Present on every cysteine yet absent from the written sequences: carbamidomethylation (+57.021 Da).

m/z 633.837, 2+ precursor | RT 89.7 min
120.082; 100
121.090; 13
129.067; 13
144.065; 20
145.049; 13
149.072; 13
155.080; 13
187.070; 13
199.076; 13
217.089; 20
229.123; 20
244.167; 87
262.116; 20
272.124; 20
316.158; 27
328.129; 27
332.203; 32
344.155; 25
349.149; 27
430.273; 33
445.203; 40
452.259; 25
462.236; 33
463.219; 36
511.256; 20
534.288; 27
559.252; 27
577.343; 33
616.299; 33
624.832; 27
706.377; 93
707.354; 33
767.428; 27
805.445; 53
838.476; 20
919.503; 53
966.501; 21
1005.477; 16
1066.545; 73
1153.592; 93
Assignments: 120.082 imm(F), 244.167 y2, 349.149 internal-SFN, 430.273 y4, 445.203 b4-NH3, 462.236 b4, 463.219 internal-VEFS, 577.343 y5, 624.832 p-H2O++, 706.377 y6, 805.445 y7, 919.503 y8, 1066.545 y9, 1153.592 y10
Best candidate: LSFNVEFSVPK
Est. probability: 0.99
Also possible: nothing close
Calculated mass: 1265.6656 Da
Share of listed intensity explained: 59%
Cleavages seen: 8 of 10
Observed mass: 1265.659 Da
Residues the ladder does not order: S8-V9, P10-K11

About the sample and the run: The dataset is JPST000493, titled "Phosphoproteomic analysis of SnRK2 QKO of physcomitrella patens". Digest: trypsin. Spectra from TripleTOF 5600.